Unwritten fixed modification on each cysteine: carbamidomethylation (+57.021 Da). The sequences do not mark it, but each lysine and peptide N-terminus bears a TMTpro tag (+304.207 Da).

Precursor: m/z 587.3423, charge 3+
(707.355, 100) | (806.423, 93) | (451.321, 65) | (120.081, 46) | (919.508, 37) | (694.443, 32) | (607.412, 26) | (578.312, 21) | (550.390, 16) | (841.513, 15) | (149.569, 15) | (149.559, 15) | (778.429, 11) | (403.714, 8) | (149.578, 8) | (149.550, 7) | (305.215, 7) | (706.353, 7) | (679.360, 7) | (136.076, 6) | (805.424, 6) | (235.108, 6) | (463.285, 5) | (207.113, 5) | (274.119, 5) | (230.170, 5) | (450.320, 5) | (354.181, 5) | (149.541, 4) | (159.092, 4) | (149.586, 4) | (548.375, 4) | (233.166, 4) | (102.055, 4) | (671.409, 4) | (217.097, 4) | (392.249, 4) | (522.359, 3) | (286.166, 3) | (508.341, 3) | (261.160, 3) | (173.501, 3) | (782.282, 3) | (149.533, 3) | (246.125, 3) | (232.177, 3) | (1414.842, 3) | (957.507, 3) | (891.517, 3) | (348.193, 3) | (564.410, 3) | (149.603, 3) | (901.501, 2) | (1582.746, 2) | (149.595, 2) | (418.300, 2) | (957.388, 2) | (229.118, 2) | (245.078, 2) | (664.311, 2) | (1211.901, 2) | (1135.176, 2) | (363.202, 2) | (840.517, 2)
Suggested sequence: SADEVLFSGVK
Probability: 99%
Close rivals: none
PTMs: only the fixed ones | Calculated mass: 1759.0013 Da | Precursor mass error: +2.1 ppm | Intensity explained: 75% | Backbone bonds with an ion: 10 of 10 | Neutral mass: 1759.005 Da | Residues whose order the peaks leave open: none
Peaks accounted for:
102.055 → E immonium
120.081 → F immonium
207.113 → int(FS-CO)
217.097 → int(FS-H2O)
229.118 → int(EV)
233.166 → int(LF-CO)
235.108 → int(FS)
245.078 → int(DE)
261.160 → int(LF)
305.215 → whole tag
348.193 → int(LFS)
392.249 → b1
451.321 → y1
463.285 → b2
550.390 → y2
578.312 → b3
607.412 → y3
679.360 → a4
694.443 → y4
707.355 → b4
778.429 → a5
806.423 → b5
841.513 → y5
891.517 → a6
901.501 → b6-H2O
919.508 → b6

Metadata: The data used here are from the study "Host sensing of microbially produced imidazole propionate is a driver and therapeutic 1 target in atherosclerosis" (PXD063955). The sample derives from Mus musculus. Proteolysis was carried out with trypsin. MS/MS on Orbitrap Fusion, fragmentation by HCD.